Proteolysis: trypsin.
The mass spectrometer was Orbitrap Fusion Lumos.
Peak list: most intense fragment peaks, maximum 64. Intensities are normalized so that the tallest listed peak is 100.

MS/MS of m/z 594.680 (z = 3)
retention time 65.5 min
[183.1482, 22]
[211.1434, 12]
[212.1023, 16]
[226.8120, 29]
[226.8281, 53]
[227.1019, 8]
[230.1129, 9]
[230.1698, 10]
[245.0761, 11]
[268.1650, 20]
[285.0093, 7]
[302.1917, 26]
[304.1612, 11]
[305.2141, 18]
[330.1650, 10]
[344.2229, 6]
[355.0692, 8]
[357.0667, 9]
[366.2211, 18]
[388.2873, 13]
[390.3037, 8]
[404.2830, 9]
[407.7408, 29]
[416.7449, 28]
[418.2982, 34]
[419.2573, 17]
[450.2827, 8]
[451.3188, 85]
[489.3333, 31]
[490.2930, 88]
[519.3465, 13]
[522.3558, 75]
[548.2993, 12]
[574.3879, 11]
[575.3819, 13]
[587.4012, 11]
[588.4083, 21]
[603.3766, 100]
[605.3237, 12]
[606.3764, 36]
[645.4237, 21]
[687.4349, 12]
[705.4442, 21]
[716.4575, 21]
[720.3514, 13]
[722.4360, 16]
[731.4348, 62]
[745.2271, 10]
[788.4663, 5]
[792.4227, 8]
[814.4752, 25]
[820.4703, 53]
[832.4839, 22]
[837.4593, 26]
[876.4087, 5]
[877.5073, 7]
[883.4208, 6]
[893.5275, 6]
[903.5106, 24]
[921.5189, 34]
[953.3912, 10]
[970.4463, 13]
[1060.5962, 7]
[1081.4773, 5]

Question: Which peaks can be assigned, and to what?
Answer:
451.3188 y1
522.3558 y2
722.4360 y4
837.4593 y5
419.2573 b1
490.2930 b2
603.3766 b3
731.4348 b4
832.4839 b5
1060.5962 b7
814.4752 b5-H2O
575.3819 a3
330.1650 int(TLD)
305.2141 intact tag

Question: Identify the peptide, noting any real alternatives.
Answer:
1) (+304.21)-NAIQTLDEAAK(+304.21) (very high)

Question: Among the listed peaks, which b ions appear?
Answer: b1, b2, b3, b4, b5 and b7.